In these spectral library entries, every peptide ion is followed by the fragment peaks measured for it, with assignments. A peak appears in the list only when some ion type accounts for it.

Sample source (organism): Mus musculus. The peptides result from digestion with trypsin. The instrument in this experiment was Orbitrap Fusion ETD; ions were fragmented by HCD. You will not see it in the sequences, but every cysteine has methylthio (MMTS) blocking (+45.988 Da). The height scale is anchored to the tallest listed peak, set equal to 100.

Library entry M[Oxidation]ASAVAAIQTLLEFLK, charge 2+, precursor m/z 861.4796
120.081 80 F immonium
129.102 26 y(1)-H2O
147.112 23 y(1)
191.085 25 a(2)
219.079 62 b(2)
306.112 23 b(3)
359.138 27 b(4)-H2O
377.149 24 b(4)
407.266 27 y(3)
991.577 36 y(8)
1104.653 30 y(9)
1175.704 67 y(10)
1246.746 100 y(11)
1503.869 24 y(14)
How sure: confident